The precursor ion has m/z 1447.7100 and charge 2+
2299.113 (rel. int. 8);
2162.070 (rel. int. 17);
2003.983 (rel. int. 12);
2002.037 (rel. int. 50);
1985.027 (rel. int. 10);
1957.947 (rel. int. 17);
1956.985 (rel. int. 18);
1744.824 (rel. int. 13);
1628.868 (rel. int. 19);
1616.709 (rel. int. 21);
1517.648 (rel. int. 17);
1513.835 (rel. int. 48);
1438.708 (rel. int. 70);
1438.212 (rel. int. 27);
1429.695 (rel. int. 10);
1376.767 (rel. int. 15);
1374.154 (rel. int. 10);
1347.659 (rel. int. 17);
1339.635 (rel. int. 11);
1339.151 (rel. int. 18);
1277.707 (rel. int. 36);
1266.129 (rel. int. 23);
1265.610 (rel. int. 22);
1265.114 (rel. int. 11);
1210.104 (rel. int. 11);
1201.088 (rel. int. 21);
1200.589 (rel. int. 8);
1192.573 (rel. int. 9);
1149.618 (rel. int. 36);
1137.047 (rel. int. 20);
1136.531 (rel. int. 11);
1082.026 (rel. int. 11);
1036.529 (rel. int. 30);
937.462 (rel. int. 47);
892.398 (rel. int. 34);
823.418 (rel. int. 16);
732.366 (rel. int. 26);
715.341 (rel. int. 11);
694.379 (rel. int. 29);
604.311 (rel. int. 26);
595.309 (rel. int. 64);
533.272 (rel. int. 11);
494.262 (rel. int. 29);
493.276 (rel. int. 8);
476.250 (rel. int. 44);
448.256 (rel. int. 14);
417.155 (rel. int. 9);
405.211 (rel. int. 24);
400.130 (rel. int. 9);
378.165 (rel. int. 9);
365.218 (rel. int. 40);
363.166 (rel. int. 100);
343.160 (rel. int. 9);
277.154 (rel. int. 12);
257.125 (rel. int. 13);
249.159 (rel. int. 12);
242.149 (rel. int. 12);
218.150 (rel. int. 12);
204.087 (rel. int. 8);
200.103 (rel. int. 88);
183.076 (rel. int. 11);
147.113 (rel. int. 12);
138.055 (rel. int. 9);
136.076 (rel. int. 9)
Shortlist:
#1 AQYLQQC(cam)PFEDHVKLVNEVTEFAK selected as M+1 (confidence 90%)
Modified residues: carbamidomethylation on C7
Calculated mass: 2892.4116 Da
Explained intensity: 92%
Protein: Albumin (ALB, P02768)
Residues: 52-75
Taxon: Homo sapiens
Fragment assignments:
136.076  Imm-Y
147.113  y1
183.076  b2-NH3
200.103  b2
218.150  y2
242.149  internal LQ
249.159  internal YL-CO
257.125  internal QQ
277.154  internal YL
343.160  internal VNE
363.166  b3
365.218  y3
378.165  internal TEF
405.211  internal QYL
417.155  internal QQC(cam)
448.256  a4
476.250  b4
494.262  y4
533.272  internal QYLQ
595.309  y5
604.311  b5
694.379  y6
715.341  b6-NH3
732.366  b6
823.418  y7
892.398  b7
937.462  y8
1036.529  y9
1136.531  b9
1137.047  y19-NH3 2+
1149.618  y10
1200.589  b20 2+
1201.088  y20-NH3 2+
1265.114  b21 2+
1265.610  b21 2+ 13C
1266.129  y21 2+
1277.707  y11
1339.151  y22-NH3 2+
1347.659  y22 2+
1374.154  b23 2+
1376.767  y12
1438.212  precursor-H2O 2+
1438.708  precursor-NH3 2+
1513.835  y13
1517.648  b12
1616.709  b13
1628.868  y14
1744.824  b14
1956.985  b16
1985.027  y17-NH3
2002.037  y17
2162.070  y18
2299.113  b19

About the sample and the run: Species of origin: Homo sapiens. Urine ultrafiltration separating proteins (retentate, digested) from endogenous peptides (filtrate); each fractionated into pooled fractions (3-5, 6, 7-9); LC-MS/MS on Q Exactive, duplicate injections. Sample conditions: material: urine; clinical group: healthy; extract: protein fraction (ultrafiltration retentate, digested); fraction: fraction 7-9; method: LC-MS/MS, Q Exactive. The fragments were produced by HCD.